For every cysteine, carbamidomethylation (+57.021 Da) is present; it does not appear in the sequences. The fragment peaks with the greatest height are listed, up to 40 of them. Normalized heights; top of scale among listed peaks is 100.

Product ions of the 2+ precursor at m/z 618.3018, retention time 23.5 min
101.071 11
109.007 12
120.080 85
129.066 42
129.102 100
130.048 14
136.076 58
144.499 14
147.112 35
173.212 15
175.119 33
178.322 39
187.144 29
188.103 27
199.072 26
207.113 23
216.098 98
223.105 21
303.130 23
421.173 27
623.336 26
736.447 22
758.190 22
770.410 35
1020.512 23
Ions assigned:
- y(1), 147.112
- y(5), 623.336
- y(6), 770.410
- y(8), 1020.512
- b(2), 216.098
- b(3), 303.130
- y(1)-H2O, 129.102
- b(2)-NH3, 199.072
- a(2), 188.103
- imm(F), 120.080
- imm(Y), 136.076
Leading candidate: TNSYFEFSLK 99%
Modifications: none
Calculated mass: 1234.5870 Da
Precursor error: +1.7 ppm
Bonds covered: 5 of 9
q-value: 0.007
Neutral mass: 1234.589 Da

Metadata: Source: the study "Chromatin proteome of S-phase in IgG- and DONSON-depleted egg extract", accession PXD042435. Taxonomy: Xenopus laevis. Sample conditions: material: egg extract replicating chromatin; fraction: band 06. Cleaved with trypsin. The data come from Orbitrap Fusion Lumos.